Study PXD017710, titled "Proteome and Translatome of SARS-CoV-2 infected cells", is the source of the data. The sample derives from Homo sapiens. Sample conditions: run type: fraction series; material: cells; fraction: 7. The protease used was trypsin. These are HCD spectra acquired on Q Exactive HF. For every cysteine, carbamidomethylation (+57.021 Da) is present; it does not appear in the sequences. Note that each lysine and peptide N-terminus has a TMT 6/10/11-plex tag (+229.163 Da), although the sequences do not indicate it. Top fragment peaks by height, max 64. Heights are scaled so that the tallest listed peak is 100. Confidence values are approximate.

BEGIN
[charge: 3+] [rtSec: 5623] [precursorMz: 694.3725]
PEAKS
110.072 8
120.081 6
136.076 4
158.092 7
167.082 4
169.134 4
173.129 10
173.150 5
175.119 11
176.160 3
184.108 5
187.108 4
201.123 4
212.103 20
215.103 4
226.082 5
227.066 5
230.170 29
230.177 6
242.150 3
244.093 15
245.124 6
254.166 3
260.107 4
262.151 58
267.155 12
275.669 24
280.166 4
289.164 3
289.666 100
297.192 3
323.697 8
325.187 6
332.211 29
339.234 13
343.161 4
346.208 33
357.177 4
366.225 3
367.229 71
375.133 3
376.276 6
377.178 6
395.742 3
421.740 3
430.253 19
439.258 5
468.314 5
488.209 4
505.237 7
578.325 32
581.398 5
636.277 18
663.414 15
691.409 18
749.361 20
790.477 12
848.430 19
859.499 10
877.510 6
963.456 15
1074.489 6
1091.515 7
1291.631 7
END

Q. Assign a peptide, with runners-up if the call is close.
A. HPNIVSLQDVLMQDSR (0.99)

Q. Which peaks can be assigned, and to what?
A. 175.119 (y(1)), 262.151 (y(2)), 377.178 (y(3)), 505.237 (y(4)), 636.277 (y(5)), 749.361 (y(6)), 848.430 (y(7)), 963.456 (y(8)), 1091.515 (y(9)), 1291.631 (y(11)), 367.229 (b(1)), 578.325 (b(3)), 289.666 (b(3)^2), 691.409 (b(4)), 346.208 (b(4)^2), 790.477 (b(5)), 395.742 (b(5)^2), 877.510 (b(6)), 439.258 (b(6)^2), 158.092 (y(1)-17), 245.124 (y(2)-17), 488.209 (y(4)-17), 1074.489 (y(9)-17), 859.499 (b(6)-18), 430.253 (b(6)-18^2), 339.234 (a(1)), 663.414 (a(4)), 173.129 (int. SL-28), 184.108 (int. PN-28), 187.108 (int. VS), 201.123 (int. SL), 212.103 (int. PN), 215.103 (int. DV), 242.150 (int. LQ), 244.093 (int. QD), 260.107 (int. MQ), 325.187 (int. PNI), 343.161 (int. QDV), 357.177 (int. LQD), 375.133 (int. MQD), 110.072 (imm(H)), 230.170 (tag ion)

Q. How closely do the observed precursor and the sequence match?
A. The m/z calculates to 694.3719, so the error is +0.9 ppm.

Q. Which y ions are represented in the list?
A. y1, y2, y3, y4, y5, y6, y7, y8, y9 and y11.